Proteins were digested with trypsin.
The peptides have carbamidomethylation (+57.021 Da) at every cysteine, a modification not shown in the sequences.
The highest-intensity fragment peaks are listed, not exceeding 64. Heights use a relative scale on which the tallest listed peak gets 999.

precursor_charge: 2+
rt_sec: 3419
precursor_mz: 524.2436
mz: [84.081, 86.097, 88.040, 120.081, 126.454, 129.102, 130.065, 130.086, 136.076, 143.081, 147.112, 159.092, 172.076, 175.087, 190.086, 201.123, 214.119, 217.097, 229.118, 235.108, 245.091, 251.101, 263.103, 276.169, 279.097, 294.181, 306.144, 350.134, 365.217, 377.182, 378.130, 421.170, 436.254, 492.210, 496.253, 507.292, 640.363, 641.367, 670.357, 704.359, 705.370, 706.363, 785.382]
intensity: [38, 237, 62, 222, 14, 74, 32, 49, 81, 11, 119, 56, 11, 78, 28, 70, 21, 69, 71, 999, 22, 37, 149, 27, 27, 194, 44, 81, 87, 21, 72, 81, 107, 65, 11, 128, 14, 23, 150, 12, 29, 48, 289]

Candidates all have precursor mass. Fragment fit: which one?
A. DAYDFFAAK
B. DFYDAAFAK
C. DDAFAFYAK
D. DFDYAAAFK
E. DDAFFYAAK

Answer: D

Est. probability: 99%
Fragment matches: {"84.081": "Imm-K-17", "88.040": "a1", "120.081": "Imm-F", "129.102": "y1-18", "130.086": "y1-17", "136.076": "Imm-Y", "143.081": "int(AA)", "147.112": "y1", "214.119": "int(AAA)", "235.108": "a2", "245.091": "b2-18", "251.101": "int(DY-28)", "263.103": "b2", "276.169": "y2-18", "279.097": "int(DY)", "294.181": "y2", "306.144": "int(YAA)", "350.134": "a3", "365.217": "y3", "377.182": "int(YAAA)", "378.130": "b3", "421.170": "int(DYAA)", "436.254": "y4", "507.292": "y5", "670.357": "y6", "785.382": "y7"}